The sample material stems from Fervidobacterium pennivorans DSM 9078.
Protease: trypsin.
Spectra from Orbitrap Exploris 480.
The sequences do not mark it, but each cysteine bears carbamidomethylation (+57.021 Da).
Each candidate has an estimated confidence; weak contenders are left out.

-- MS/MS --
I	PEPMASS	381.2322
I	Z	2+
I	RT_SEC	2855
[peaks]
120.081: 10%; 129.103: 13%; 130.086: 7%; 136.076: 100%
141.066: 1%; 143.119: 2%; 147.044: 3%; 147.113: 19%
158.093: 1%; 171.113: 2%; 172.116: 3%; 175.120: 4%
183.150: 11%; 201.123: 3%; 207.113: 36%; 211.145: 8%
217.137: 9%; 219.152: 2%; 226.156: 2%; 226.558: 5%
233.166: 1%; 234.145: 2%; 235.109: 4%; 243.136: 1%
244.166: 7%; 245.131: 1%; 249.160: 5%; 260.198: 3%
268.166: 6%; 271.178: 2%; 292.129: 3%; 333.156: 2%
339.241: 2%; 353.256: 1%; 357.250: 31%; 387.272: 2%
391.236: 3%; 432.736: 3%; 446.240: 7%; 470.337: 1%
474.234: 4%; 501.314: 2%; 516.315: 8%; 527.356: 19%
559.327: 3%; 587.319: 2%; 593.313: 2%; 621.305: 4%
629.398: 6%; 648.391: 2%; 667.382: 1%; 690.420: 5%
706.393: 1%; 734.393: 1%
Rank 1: AYGLPIK
ID confidence: 99%
Modifications: none | Chemical formula: C37H60N8O9 | Error: +2.0 ppm | Explained intensity: 70% | Bond coverage: 6 of 6 | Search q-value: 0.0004 | From protein: Leucine--tRNA ligase (leuS, H9U9L7) | Observed mass: 760.450 Da | Stretches of unproven order: none
Labelled peaks: y1 147.113, y2 260.198, y3 357.250, y4 470.337, y5 527.356, y6 690.420, b2 235.109, b3 292.129, y1-H2O 129.103, y1-NH3 130.086, y3-H2O 339.241, a2 207.113, internal GL-CO 143.119, internal GL 171.113, internal LP-CO 183.150, internal LP 211.145, internal GLP 268.166, imm(Y) 136.076